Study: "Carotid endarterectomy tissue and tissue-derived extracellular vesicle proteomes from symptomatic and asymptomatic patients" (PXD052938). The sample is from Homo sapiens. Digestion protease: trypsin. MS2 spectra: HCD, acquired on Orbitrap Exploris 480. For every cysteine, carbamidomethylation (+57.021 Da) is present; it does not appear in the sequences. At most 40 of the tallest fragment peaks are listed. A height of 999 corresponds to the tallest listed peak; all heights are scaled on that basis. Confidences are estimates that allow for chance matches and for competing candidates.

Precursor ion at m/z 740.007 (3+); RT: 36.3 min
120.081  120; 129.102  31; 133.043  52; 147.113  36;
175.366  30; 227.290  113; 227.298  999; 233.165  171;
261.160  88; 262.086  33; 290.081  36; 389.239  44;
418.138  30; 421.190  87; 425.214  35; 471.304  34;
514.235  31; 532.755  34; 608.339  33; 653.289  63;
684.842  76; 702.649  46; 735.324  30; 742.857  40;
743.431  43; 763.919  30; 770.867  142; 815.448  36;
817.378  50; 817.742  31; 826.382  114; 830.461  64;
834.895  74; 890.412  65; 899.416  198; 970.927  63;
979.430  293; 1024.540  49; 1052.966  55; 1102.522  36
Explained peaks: 147.113: y1, 389.239: y3, 743.431: y7, 830.461: y8, 1024.540: y10, 684.842: y14²⁺, 770.867: y16²⁺, 834.895: y17²⁺, 899.416: y18²⁺, 979.430: y19²⁺, 653.289: y19³⁺, 1052.966: y20²⁺, 261.160: b2, 421.190: b3, 129.102: y1-H2O, 826.382: y17-NH3²⁺, 890.412: y18-H2O²⁺, 970.927: y19-NH3²⁺, 233.165: a2, 262.086: CE-CO internal, 290.081: CE internal, 418.138: CEQ internal, 120.081: imm. F, 133.043: imm. C(cam)
Peptide call: LFCEQGDGGTEGHSPSGILEK [very high]
Modified residues: only the fixed ones | Calculated monoisotopic mass: 2217.0008 Da | Bonds covered: 11 of 20 | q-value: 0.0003 | Measured neutral mass: 2216.999 Da | Order not shown by the fragments: G6-D7, G8-E11, G12-H13, P15-I18, L19-E20